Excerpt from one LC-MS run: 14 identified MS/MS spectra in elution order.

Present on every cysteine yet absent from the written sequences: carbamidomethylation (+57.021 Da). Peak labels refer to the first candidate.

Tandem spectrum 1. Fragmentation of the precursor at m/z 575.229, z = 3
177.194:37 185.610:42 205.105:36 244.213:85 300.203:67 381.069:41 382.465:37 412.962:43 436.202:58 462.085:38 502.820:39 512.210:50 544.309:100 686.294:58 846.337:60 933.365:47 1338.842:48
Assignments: y4 (436.202); y6 (686.294); y7 (846.337); y8 (933.365)
Leading candidate: KCPASCSSCSYDSSK
Est. probability: 0.90

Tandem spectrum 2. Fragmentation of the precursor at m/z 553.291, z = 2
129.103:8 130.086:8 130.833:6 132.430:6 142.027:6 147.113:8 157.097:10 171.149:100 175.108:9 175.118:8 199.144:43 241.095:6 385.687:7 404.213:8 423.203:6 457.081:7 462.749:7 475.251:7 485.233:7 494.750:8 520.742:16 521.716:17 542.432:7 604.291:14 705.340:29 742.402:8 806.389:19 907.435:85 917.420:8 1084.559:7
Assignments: y1 (147.113); y3 (404.213); y4 (475.251); y5 (604.291); y6 (705.340); y7 (806.389); y8 (907.435); b2 (199.144); y1-H2O (129.103); y1-NH3 (130.086); y9-H2O 2+ (494.750); a2 (171.149)
Leading candidate: VVTTTEAQEK
Est. probability: 0.99

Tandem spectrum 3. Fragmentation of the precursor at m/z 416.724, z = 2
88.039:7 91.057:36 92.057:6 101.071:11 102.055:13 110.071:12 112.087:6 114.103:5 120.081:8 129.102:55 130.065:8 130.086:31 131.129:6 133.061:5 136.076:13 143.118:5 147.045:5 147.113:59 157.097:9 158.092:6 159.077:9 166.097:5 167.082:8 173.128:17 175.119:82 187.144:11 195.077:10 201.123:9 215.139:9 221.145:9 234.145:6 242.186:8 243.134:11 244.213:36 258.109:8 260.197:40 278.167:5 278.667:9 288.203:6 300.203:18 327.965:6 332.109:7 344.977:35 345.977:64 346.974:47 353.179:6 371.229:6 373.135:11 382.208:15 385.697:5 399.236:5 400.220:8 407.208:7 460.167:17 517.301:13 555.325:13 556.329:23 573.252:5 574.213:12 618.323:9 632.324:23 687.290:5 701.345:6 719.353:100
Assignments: y1 (147.113); y2 (260.197); y4 (517.301); y5 (632.324); y6 (719.353); b2 (201.123); b5 (573.252); y1-H2O (129.102); y1-NH3 (130.086); y2-H2O (242.186); y3-NH3 (371.229); y6-H2O (701.345); a2 (173.128); int(SDE) (332.109); int(DEQ) (373.135); int(SDEQ) (460.167); immonium D (88.039); immonium Q (101.071); immonium E (102.055)
Leading candidate: ISDEQLK
Est. probability: 0.98

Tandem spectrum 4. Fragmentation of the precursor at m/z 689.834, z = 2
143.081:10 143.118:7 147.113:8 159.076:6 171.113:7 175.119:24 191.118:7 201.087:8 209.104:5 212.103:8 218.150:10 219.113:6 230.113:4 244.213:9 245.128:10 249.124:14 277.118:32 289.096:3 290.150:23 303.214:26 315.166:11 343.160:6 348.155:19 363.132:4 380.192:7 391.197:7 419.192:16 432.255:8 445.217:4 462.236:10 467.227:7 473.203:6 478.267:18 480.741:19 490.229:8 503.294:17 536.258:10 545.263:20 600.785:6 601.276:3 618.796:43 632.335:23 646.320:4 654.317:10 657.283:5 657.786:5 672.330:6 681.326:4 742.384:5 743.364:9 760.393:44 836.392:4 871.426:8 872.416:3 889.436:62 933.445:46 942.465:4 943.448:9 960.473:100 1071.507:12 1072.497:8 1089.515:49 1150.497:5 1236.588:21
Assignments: y1 (175.119); y2 (303.214); y3 (432.255); y4 (503.294); y5 (632.335); y6 (760.393); y7 (889.436); y8 (960.473); y8 2+ (480.741); y9 (1089.515); y9 2+ (545.263); y10 (1236.588); y10 2+ (618.796); y11 2+ (654.317); b2 (143.081); b3 (290.150); b4 (419.192); b5 (490.229); y6-H2O (742.384); y6-NH3 (743.364); y7-H2O (871.426); y7-NH3 (872.416); y8-H2O (942.465); y8-NH3 (943.448); y9-H2O (1071.507); y9-NH3 (1072.497); y9-H2O 2+ (536.258); a4 (391.197); a5 (462.236); parent-NH3 2+ (681.326); int(AF-CO) (191.118); int(EA) (201.087); int(AF) (219.113); int(FE-CO) (249.124); int(FE) (277.118); int(AFE) (348.155)
Leading candidate: AAFEAEQEAEKR
Est. probability: 0.99
Probably co-isolated: SAAGCPSCDVVTR, charge 2, m/z 690.31; its peaks: b2 (159.076); b3 (230.113); y7 (836.392); y8 (933.445); y10 (1150.497)

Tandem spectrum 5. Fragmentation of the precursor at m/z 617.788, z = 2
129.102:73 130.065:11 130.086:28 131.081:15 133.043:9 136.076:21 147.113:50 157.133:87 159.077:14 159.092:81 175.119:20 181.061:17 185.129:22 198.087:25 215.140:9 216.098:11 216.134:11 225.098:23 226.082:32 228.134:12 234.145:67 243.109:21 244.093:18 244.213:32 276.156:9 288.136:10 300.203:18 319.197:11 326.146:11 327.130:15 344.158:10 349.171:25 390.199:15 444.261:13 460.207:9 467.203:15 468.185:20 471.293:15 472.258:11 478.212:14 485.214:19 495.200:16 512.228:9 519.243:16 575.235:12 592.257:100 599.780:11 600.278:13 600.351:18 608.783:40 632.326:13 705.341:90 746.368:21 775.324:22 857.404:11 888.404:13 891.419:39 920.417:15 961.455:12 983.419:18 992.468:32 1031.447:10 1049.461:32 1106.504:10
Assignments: y1 (147.113); y2 (234.145); y3 (349.171); y4 (478.212); y5 (592.257); y6 (705.341); y7 (891.419); y8 (992.468); y9 (1106.504); b2 (243.109); b3 (344.158); y1-H2O (129.102); y1-NH3 (130.086); y2-H2O (216.134); y4-H2O (460.207); y5-NH3 (575.235); b2-H2O (225.098); b2-NH3 (226.082); b3-H2O (326.146); b3-NH3 (327.130); b4-H2O (512.228); b8-H2O (983.419); parent-H2O 2+ (608.783); int(NT-H2O) (198.087); int(NT) (216.098); int(IN) (228.134); int(NE) (244.093); int(TW) (288.136); immonium W (159.092)
Leading candidate: QNTWINEDSK
Est. probability: 0.99
Probably co-isolated: ASDERDTLSQNLENEK, charge 3, m/z 616.96; its peaks: b2 (159.077); y2 (276.156); y3 (390.199); y4 (519.243); y5 (632.326); y6 (746.368); b7 (775.324); b8 (888.404); y8 (961.455)

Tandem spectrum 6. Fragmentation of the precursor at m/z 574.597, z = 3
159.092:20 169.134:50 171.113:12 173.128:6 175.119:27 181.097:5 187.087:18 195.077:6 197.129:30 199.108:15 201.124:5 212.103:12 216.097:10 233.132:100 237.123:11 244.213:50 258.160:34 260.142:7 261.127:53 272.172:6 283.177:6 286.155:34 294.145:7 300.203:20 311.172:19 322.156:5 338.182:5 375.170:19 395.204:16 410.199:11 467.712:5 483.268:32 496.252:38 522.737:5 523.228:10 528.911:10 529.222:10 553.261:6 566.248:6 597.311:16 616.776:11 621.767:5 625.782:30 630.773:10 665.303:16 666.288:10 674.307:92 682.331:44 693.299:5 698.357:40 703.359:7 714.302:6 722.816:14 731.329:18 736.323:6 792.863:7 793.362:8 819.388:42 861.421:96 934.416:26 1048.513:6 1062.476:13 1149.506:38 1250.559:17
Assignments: y1 (175.119); y2 (338.182); y3 (395.204); y4 (496.252); y5 (682.331); y6 (819.388); y6 2+ (410.199); y7 (934.416); y7 2+ (467.712); y8 (1062.476); y9 (1149.506); y10 (1250.559); y10 2+ (625.782); y11 2+ (674.307); y12 2+ (731.329); b2 (261.127); b3 (375.170); y5-NH3 (665.303); y8-H2O 2+ (522.737); y8-NH3 2+ (523.228); y9-H2O 2+ (566.248); y10-H2O 2+ (616.776); y12-NH3 2+ (722.816); b2-CH4SO (197.129); b3-CH4SO (311.172); a2 (233.132); parent-CH4SO 3+ (553.261); int(PT-CO) (171.113); int(PT-H2O) (181.097); int(PT) (199.108); int(NP) (212.103); int(SQ) (216.097); int(PTSQD) (529.222); int(PTSQDH) (666.288); immonium W (159.092)
Leading candidate: M[+15.9949]LNPTSQDHWTGYR
Est. probability: 0.99

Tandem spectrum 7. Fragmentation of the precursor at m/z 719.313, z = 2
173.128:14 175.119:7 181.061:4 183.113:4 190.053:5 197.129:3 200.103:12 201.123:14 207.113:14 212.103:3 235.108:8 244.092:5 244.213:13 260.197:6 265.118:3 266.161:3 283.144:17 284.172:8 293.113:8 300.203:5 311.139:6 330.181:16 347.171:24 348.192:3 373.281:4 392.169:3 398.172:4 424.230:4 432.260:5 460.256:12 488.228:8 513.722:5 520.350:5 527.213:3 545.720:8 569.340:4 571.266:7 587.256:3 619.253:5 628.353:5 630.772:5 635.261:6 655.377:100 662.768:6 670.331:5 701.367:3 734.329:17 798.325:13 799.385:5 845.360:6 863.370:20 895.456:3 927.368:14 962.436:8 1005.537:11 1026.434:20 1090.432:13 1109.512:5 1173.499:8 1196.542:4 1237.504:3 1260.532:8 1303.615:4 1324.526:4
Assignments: y2 (284.172); y4 (488.228); y5 (635.261); y6 (798.325); y7 (927.368); y8 (1090.432); y8 2+ (545.720); y9 (1237.504); y9 2+ (619.253); y10 (1324.526); y10 2+ (662.768); b2 (201.123); b3 (348.192); y2-H2O (266.161); y4-CH4SO (424.230); y5-CH4SO (571.266); y6-CH4SO (734.329); y7-CH4SO (863.370); y8-CH4SO (1026.434); y8-CH4SO 2+ (513.722); y9-CH4SO (1173.499); y9-CH4SO 2+ (587.256); y10-CH4SO (1260.532); y10-CH4SO 2+ (630.772); b2-H2O (183.113); b3-H2O (330.181); a2 (173.128); int(SFY) (398.172); int(SFYE) (527.213)
Leading candidate: ISFYEYM[+15.9949]GM[+15.9949]HK
Est. probability: 0.99

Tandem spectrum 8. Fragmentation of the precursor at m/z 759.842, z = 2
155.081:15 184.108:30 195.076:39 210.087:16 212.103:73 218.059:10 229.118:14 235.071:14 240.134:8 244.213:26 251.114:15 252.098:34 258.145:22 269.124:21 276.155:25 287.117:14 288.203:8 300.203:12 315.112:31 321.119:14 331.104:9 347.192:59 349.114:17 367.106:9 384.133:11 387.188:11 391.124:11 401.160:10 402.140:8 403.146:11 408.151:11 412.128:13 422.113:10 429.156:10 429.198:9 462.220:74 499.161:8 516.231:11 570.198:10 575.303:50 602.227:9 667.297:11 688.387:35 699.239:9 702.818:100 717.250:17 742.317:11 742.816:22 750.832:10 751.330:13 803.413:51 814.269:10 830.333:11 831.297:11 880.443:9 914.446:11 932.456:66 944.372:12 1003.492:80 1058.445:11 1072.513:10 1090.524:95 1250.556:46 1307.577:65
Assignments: y2 (276.155); y3 (347.192); y4 (462.220); y5 (575.303); y6 (688.387); y7 (803.413); y8 (932.456); y9 (1003.492); y10 (1090.524); y11 (1250.556); y12 (1307.577); y13 2+ (702.818); b2 (212.103); b3 (269.124); b4 (429.156); b8 (831.297); b9 (944.372); y2-H2O (258.145); y8-H2O (914.446); y10-H2O (1072.513); b2-NH3 (195.076); b3-H2O (251.114); b3-NH3 (252.098); b4-NH3 (412.128); b5-NH3 (499.161); b6-NH3 (570.198); b7-NH3 (699.239); b8-NH3 (814.269); a2 (184.108); a4 (401.160); parent-H2O 2+ (750.832); parent-NH3 2+ (751.330); int(PG) (155.081); int(GC) (218.059); int(DI) (229.118); int(PGC) (315.112); int(SAED) (403.146); int(AEDI) (429.198); int(PGCSAE) (602.227)
Leading candidate: NPGCSAEDIIDAEK
Est. probability: 0.99

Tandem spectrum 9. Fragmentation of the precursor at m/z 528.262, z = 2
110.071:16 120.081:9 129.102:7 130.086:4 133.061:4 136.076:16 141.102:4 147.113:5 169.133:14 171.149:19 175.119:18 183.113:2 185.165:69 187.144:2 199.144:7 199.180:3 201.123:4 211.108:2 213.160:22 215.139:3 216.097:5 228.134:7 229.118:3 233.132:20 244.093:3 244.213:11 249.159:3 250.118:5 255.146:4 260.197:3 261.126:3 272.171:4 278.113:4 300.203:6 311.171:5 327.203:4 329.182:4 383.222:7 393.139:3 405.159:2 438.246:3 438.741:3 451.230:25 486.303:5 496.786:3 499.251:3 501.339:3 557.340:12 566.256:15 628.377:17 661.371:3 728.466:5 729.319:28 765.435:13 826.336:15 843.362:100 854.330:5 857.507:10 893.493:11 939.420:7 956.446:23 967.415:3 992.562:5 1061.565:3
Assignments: y1 (175.119); y3 (451.230); y4 (566.256); y5 (729.319); y6 (843.362); y7 (956.446); b2 (213.160); b3 (327.203); y6-NH3 (826.336); y7-NH3 (939.420); a2 (185.165); int(LN) (228.134); int(NY-CO) (250.118); int(NY) (278.113); int(NYD) (393.139); immonium F (120.081); immonium Y (136.076)
Leading candidate: VLNYDFER
Est. probability: 0.99
Probably co-isolated: M[+15.9949]INTLVQHAATLPR, charge 3, m/z 527.62; its peaks: b2 (261.126); y2 (272.171); y4 (486.303); y5 (557.340); y6 (628.377); y7 (765.435); y8 (893.493); y9 (992.562)

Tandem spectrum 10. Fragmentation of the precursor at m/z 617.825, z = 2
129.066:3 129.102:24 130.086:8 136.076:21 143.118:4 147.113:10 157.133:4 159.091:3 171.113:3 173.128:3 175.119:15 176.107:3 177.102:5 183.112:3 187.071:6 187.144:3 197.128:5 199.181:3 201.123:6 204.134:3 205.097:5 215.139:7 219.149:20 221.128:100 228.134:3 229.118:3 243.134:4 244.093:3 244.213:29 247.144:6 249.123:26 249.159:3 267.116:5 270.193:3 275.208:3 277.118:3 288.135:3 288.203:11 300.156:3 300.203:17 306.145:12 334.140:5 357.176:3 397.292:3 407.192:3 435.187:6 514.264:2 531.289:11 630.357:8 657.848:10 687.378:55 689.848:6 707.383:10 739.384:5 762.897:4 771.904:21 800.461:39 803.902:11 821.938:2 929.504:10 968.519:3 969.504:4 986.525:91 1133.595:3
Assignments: y1 (175.119); y2 (288.203); y4 (531.289); y5 (630.357); y6 (687.378); y7 (800.461); y8 (929.504); y9 (986.525); y10 (1133.595); b2 (249.123); b3 (306.145); b4 (435.187); y2-H2O (270.193); y4-NH3 (514.264); y9-H2O (968.519); y9-NH3 (969.504); b3-H2O (288.135); a2 (221.128); a4 (407.192); int(LG-CO) (143.118); int(LG) (171.113); int(FG-CO) (177.102); int(GE) (187.071); int(FG) (205.097); int(EL-CO) (215.139); int(EL) (243.134); int(NE) (244.093); int(GEL) (300.156); int(FGE) (334.140); int(NEI) (357.176)
Leading candidate: TFGELGVNEIR
Est. probability: 0.99

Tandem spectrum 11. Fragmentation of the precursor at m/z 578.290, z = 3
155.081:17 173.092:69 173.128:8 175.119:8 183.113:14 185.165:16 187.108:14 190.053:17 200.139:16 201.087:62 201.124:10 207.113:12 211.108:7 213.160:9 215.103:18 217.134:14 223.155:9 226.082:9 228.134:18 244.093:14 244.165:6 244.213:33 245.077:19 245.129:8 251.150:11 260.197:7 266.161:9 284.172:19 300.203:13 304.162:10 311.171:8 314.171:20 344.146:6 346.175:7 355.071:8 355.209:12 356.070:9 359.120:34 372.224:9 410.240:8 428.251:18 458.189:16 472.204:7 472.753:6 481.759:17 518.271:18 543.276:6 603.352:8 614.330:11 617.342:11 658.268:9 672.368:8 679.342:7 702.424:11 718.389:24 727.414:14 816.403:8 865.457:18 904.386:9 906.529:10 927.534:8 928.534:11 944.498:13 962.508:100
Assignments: y2 (284.172); y3 (355.209); y4 (518.271); y5 (617.342); y6 (718.389); y7 (865.457); y8 (962.508); y8 2+ (481.759); b2 (201.087); b6 (658.268); y2-H2O (266.161); y8-H2O (944.498); y8-H2O 2+ (472.753); a2 (173.092); int(EVD) (344.146); int(PFT) (346.175); int(DEN) (359.120); int(VDEN) (458.189); int(DENI) (472.204); int(PFTVYA) (679.342)
Leading candidate: AEVDENIPFTVYAHK
Est. probability: 0.99
Probably co-isolated: LNTVIWPSPK, charge 2, m/z 577.83; its peaks: b2 (228.134); y2 (244.165); b4 (428.251); y5 (614.330); b6 (727.414); y8 (927.534)

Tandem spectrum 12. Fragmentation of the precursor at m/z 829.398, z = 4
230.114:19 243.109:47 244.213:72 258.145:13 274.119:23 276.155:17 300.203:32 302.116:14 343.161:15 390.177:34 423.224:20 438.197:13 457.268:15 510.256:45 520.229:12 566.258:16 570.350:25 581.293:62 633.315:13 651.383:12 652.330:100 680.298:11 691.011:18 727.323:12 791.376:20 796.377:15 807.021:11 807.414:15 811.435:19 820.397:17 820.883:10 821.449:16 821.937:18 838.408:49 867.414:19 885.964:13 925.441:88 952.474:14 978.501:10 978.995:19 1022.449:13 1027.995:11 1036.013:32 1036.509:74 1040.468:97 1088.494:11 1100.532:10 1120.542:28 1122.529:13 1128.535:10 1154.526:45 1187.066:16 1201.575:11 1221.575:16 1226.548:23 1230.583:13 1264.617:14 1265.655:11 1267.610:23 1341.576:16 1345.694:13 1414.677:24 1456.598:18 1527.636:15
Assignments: y2 (276.155); y3 (423.224); y4 (510.256); y5 (581.293); y6 (652.330); y7 (838.408); y8 (925.441); y9 (1040.468); y10 (1226.548); y11 (1341.576); y12 (1456.598); y13 (1527.636); y2-H2O (258.145); y7-H2O (820.397); y9-H2O (1022.449); b4-NH3 (438.197); b5-NH3 (566.258); b6-NH3 (680.298); b7-H2O (807.414); b10-NH3 (1120.542); b12-NH3 (1345.694); b15-NH3 2+ (821.937); b16-NH3 2+ (885.964); b18-H2O 2+ (978.501); b18-NH3 2+ (978.995); b19-H2O 2+ (1036.013); b19-NH3 2+ (1036.509); b21-NH3 2+ (1187.066); b22-NH3 2+ (1230.583); int(TQ) (230.114); int(QN) (243.109); int(SW) (274.119); int(DW) (302.116); int(PKPTVQ) (651.383)
Leading candidate: QPTQQNKPSQPKPTVQADDWDSWAASFEK
Est. probability: 0.90

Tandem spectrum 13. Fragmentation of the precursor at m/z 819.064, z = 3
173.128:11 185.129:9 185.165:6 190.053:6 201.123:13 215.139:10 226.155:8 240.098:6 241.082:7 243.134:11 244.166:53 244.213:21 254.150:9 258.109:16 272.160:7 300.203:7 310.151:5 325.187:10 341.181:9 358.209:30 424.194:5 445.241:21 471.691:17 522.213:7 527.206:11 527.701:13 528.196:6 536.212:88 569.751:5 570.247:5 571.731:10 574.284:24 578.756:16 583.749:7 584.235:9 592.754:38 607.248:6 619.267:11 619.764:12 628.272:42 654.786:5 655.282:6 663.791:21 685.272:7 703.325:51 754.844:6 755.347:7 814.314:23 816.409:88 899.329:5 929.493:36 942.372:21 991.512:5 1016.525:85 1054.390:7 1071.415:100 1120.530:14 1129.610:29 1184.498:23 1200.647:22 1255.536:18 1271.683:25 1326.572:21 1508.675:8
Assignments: y2 (244.166); y3 (358.209); y4 (445.241); y5 (574.284); y6 (703.325); y7 (816.409); y8 (929.493); y9 (1016.525); y10 (1129.610); y11 (1200.647); y12 (1271.683); b3 (310.151); b4 (424.194); b6 (685.272); b7 (814.314); b8 (942.372); b8 2+ (471.691); b9 (1071.415); b9 2+ (536.212); b10 (1184.498); b10 2+ (592.754); b11 (1255.536); b11 2+ (628.272); b12 (1326.572); b12 2+ (663.791); y2-H2O (226.155); y3-NH3 (341.181); b9-NH3 (1054.390); b9-H2O 2+ (527.206); b9-NH3 2+ (527.701); b10-H2O 2+ (583.749); b11-H2O 2+ (619.267); b11-NH3 2+ (619.764); b12-H2O 2+ (654.786); b12-NH3 2+ (655.282); b14-H2O (1508.675); b14-H2O 2+ (754.844); int(LS-CO) (173.128); int(IA) (185.129); int(LS) (201.123); int(EI-CO) (215.139); int(EQ-H2O) (240.098); int(EI) (243.134); int(ALS-H2O) (254.150); int(EQ) (258.109); int(ALS) (272.160); b14-H2O 2+ M+1 (755.347)
Leading candidate: TAHNCTEQEIAALSIIEESNPK
Est. probability: 0.99

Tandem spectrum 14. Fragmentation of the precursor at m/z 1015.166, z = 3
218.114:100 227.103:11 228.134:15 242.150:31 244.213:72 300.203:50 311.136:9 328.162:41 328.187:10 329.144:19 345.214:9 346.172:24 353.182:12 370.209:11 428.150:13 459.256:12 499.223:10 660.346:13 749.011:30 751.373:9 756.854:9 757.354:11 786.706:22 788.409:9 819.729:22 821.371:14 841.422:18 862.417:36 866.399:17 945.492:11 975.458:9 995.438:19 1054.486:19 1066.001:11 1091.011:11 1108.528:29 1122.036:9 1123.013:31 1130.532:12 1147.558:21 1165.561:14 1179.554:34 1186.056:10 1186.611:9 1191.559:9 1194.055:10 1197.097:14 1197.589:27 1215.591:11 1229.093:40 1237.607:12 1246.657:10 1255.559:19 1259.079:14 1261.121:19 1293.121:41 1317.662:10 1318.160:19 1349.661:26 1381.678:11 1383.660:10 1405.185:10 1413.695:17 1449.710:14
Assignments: y2 (218.114); y3 (346.172); y4 (459.256); y10 (1246.657); y20 2+ (1215.591); b3 (328.187); b7 (751.373); b8 (866.399); b9 (995.438); b10 (1108.528); b11 (1255.559); b12 (1383.660); b13 2+ (756.854); b14 2+ (821.371); b18 2+ (1054.486); b19 2+ (1123.013); b20 2+ (1179.554); b21 2+ (1229.093); b22 2+ (1293.121); b23 2+ (1349.661); b24 2+ (1413.695); y3-H2O (328.162); y3-NH3 (329.144); b11-CH4SO (1191.559); b24-NH3 2+ (1405.185); int(VQ) (228.134); int(QI) (242.150); int(QIQ) (370.209); b13 2+ M+1 (757.354)
Leading candidate: VVEQGTHDELM[+15.9949]KEEGVYFHLVQIQAQ
Est. probability: 0.99

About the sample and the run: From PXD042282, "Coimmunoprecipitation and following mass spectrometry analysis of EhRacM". The sample material stems from Entamoeba histolytica HM-1:IMSS. Sample details: strain: HM-1:IMSS; material: trophozoites; genotype: empty vector (pEhEx-HA mock); treatment: DSP crosslinking; medium: BIS medium; extract: anti-HA co-immunoprecipitation eluate. Proteins were digested with trypsin. Instrument used: Orbitrap Fusion Lumos.